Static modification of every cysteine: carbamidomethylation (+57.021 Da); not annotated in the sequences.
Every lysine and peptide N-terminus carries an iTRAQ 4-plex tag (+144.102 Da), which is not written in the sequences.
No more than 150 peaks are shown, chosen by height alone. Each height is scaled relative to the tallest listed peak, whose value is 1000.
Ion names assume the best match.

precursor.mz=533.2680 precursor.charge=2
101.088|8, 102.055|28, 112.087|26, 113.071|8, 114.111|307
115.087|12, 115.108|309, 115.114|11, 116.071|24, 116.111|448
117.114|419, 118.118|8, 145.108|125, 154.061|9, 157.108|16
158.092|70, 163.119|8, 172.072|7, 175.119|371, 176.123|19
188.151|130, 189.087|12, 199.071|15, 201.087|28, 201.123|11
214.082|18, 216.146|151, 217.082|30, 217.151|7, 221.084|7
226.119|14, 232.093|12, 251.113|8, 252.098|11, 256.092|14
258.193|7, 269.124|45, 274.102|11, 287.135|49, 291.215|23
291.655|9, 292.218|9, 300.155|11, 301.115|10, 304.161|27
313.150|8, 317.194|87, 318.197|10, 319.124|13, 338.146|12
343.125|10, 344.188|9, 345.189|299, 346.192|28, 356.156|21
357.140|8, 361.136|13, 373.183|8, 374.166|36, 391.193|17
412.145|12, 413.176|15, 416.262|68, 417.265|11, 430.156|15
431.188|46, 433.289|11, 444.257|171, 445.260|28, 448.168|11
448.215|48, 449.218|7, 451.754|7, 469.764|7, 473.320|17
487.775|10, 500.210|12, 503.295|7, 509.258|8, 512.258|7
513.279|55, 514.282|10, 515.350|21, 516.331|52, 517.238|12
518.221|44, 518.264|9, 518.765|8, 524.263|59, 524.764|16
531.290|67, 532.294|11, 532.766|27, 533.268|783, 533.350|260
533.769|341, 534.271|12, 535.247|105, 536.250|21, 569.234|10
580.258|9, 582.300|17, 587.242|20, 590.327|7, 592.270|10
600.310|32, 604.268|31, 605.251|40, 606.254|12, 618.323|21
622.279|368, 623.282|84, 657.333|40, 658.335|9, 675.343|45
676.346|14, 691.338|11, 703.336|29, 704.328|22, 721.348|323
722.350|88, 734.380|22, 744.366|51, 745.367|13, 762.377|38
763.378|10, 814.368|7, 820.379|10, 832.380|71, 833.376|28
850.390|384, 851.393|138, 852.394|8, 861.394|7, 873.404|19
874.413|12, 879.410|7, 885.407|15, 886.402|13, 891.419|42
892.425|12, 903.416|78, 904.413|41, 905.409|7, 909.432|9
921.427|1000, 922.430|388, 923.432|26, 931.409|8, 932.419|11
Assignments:
ion	m/z
parent(2+)	533.27
tag reporter	116.11
tag reporter	117.11
y8	850.39
y1	175.12
y6	622.28
parent(2+) isotope	533.77
y7	721.35
tag reporter	115.11
tag reporter	114.11
b2	345.19
b3	444.26
b1	216.15
y8 isotope	851.39
a1	188.15
whole tag	145.11
y5	535.25
y7 isotope	722.35
a2	317.19
y6 isotope	623.28
y8-H2O	832.38
y1-NH3	158.09
a3	416.26
b4	531.29
parent-H2O(2+)	524.26
b4-H2O	513.28
b7-H2O	744.37
y2-NH3	287.14
y4	448.22
y4-NH3	431.19
b6	675.34
y5-NH3	518.22
b8	891.42
y6-NH3	605.25
b6-H2O	657.33
b7	762.38
y3-NH3	374.17
b5-H2O	600.31
y6-H2O	604.27
int SE	217.08
y7-H2O	703.34
E immonium	102.06
y8-H2O isotope	833.38
b2 isotope	346.19
b3 isotope	445.26
y2	304.16
R-NH3 immonium	112.09
y7-NH3	704.33
a7	734.38
y5 isotope	536.25
b5	618.32
y1 isotope	176.12
b8-H2O	873.40
int SSG-H2O	214.08
y3	391.19
y1-H2O	157.11
parent-H2O(2+) isotope	524.76
int SE-H2O	199.07
int GSE-H2O	256.09
b6 isotope	676.35
b7-H2O isotope	745.37
int SSGS	319.12
int SGSE	361.14
int SSG	232.09
b8-H2O isotope	874.41
int SE-CO	189.09
parent(2+) 2nd isotope	534.27
y5-H2O	517.24
y6-NH3 isotope	606.25
b8 isotope	892.43
tag reporter	115.11
b4 isotope	532.29
int GSE	274.10
a3 isotope	417.27
b4-H2O isotope	514.28
b7 isotope	763.38
a2 isotope	318.20
b6-H2O isotope	658.34
y8 2nd isotope	852.39
y3-H2O	373.18
tag reporter isotope	118.12
a5	590.33
b1 isotope	217.15
y4 isotope	449.22
a4	503.30
Hits:
* AEVSSGSER (confidence 0.99)
Mods: only the fixed ones; Chemical formula: C39[13C]3H72N13[15N]O18; Monoisotopic mass: 1064.5220 Da; Precursor mass error: -0.5 ppm; Share of listed intensity explained: 74%; Bond coverage: 8 of 8; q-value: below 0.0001; Order taken from the database: none

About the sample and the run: Species sampled: Mus musculus. Sample details: material: sperm; itraq mix: Cmtm4 knockout and wild type. Protein digestion was performed with trypsin. MS/MS acquired on Q Exactive.